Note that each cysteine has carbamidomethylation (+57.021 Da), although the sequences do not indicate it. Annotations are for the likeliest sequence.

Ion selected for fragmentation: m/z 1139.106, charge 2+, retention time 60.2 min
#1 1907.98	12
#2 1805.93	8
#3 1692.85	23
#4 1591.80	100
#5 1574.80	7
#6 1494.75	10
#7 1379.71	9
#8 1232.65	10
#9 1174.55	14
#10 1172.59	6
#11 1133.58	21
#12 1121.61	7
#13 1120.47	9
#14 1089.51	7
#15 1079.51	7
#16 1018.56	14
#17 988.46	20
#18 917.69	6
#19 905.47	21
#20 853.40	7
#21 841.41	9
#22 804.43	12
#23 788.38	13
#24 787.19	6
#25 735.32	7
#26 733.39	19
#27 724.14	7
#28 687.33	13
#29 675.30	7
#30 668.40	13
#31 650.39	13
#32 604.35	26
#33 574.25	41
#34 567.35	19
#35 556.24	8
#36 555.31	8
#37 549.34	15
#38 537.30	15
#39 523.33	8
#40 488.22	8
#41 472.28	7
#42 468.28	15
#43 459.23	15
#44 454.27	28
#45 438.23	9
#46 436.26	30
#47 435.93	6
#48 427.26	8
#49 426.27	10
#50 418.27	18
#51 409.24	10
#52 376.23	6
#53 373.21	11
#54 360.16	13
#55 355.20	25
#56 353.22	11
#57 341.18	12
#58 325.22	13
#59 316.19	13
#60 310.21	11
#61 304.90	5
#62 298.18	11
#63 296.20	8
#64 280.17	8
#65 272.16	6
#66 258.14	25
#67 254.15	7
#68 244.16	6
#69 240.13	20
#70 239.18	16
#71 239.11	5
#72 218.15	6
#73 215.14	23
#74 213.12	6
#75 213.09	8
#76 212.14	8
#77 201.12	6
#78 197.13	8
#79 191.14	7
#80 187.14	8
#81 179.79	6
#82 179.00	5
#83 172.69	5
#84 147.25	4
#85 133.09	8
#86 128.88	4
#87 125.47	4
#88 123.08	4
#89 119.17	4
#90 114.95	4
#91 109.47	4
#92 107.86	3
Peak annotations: y2-NH3 at 201.12, y2 at 218.15, b3-H2O at 240.13, internal-GTL-H2O at 254.15, b3 at 258.14, internal-GTL at 272.16, internal-TLT-H2O at 298.18, internal-TLT at 316.19, b4-H2O at 353.22, internal-PDF at 360.16, internal-GTLT at 373.21, y4 at 418.27, b5-H2O at 454.27, internal-PDFV at 459.23, b5 at 472.28, internal-TAEW at 488.22, b6-H2O at 567.35, internal-PDFVD at 574.25, y5 at 604.35, b7-H2O at 668.40, internal-PDFVDI at 687.33, y6 at 733.39, y7 at 804.43, y8 at 905.47, y9 at 1018.56, y10 at 1133.58, y11 at 1232.65, y12 at 1379.71, y13 at 1494.75, y14 at 1591.80, y15 at 1692.85, y16 at 1805.93
Peptide matches: {"VGTLTLTPDFVDITAEWSIAK": 0.99}
Calculated monoisotopic mass: 2276.1940 Da
Intensity explained: 51%
Bonds covered: 15 of 20
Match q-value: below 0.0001
Neutral mass: 2276.197 Da

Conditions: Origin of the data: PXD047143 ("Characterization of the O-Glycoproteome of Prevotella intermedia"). The origin of the sample is Prevotella intermedia ATCC 25611 = DSM 20706. Conditions of this sample: strain: ATCC 25611. Protein cleavage by trypsin. Acquisition was done on Orbitrap Fusion Lumos.